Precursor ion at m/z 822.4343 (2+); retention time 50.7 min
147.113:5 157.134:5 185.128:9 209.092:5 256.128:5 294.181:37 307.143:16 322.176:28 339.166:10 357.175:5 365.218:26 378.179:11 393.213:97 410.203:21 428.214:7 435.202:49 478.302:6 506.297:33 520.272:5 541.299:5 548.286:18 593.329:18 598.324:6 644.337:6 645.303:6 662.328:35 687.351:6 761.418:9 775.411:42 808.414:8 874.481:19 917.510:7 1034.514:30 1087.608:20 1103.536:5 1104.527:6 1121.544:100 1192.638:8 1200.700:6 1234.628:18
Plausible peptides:
* QPIALSC[Carbamidomethyl]VLNIGAC[Carbamidomethyl]K - high
PTMs: carbamidomethylation on C7 and carbamidomethylation on C14
Molecular formula: C70H122N20O21S2
Precursor error: +0.3 ppm
Share of listed intensity explained: 74%
Taxon: Homo sapiens
Observed mass: 1642.854 Da
Stretches of unproven order: Q1-A4
Ions assigned: 147.113 is y(1)+, 157.134 is int IA-CO, 185.128 is int IA, 209.092 is b(2)-NH3+, 307.143 is y(2)+, 322.176 is b(3)-NH3+, 378.179 is y(3)+, 393.213 is b(4)-NH3+, 435.202 is y(4)+, 506.297 is b(5)-NH3+, 548.286 is y(5)+, 593.329 is b(6)-NH3+, 644.337 is y(12)-H2O++, 645.303 is y(6)-NH3+, 662.328 is y(6)+, 775.411 is y(7)+, 874.481 is y(8)+, 1034.514 is y(9)+, 1103.536 is y(10)-H2O+, 1121.544 is y(10)+, 1192.638 is b(11)-NH3+, 1234.628 is y(11)+

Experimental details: The biological source of the sample is Homo sapiens. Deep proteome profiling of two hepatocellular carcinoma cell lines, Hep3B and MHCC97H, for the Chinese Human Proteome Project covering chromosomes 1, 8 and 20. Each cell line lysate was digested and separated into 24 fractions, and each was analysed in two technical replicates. Recorded for this sample: run type: fraction series; strain: Hep3B; material: cells; health: hepatocellular carcinoma; method: Q Exactive, data-dependent LC-MS/MS; fraction: fraction 19. Which fragmentation method? HCD.